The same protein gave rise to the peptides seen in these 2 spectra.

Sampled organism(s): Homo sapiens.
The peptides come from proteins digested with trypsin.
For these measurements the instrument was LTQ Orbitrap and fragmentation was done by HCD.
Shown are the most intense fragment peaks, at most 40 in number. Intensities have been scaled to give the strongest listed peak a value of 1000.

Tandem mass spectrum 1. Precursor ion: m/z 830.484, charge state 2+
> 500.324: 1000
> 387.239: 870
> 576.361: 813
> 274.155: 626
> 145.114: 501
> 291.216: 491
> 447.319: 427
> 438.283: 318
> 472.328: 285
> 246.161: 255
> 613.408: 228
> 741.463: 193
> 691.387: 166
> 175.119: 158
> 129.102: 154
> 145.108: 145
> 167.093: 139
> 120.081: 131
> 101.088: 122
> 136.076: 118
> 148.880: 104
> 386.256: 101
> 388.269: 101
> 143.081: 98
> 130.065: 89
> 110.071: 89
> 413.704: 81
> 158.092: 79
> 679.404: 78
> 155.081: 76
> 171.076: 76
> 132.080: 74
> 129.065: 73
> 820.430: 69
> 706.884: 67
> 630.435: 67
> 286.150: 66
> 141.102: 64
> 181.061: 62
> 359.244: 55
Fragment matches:
291.216  y_1 +K(+144.10)
447.319  y_2 +R
576.361  y_3 +E
691.387  y_4 +D
820.430  y_5 +E
274.155  b_1 +(+144.10)-E
387.239  b_2 +I
500.324  b_3 +L
613.408  b_4 +L
741.463  b_5 +Q
246.161  a_1
359.244  a_2
472.328  a_3
286.150  internal ER
ID: (+144.10)-EILLQVEDERK(+144.10)
ID confidence: 0.99
Alternative assignments: none close

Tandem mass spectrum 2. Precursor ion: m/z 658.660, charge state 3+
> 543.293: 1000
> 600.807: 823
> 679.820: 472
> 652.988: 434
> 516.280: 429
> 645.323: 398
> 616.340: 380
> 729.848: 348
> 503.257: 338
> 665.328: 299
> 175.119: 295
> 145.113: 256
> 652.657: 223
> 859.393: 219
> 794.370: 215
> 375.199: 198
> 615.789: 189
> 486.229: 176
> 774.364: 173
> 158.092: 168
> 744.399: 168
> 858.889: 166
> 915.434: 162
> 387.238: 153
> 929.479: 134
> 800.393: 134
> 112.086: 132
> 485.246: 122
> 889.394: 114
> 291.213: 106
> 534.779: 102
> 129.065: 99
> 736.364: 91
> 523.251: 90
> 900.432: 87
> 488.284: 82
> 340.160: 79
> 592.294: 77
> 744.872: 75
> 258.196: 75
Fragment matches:
175.119  y_1 +R
375.199  y_3 +AE
503.257  y_4 +Q
616.340  y_5 +L
744.399  y_6 +Q
929.479  y_8 +GQ
543.293  y_9 2+ +R
600.807  y_10 2+ +D
665.328  y_11 2+ +E
729.848  y_12 2+ +E
794.370  y_13 2+ +E
858.889  y_14 2+ +E
258.196  b_1 +(+144.10)-L
387.238  b_2 +E
516.280  b_3 +E
645.323  b_4 +E
774.364  b_5 +E
889.394  b_6 +D
523.251  b_7 2+ +R
615.789  b_9 2+ +GQ
679.820  b_10 2+ +Q
736.364  b_11 2+ +L
800.393  b_12 2+ +Q
900.432  b_14 2+ +AE
158.092  y_1-NH3
485.246  y_4-H2O
486.229  y_4-NH3
534.779  y_9-NH3 2+
592.294  y_10-NH3 2+
488.284  a_3
652.657  p-H2O 3+
652.988  p-NH3 3+
112.086  immonium R-NH3
859.393  y_14 2+ 13C
ID: (+144.10)-LEEEEDRGQQLQAER
ID confidence: 0.99
Alternative assignments: none close

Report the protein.
Myosin-11 (MYH11, P35749).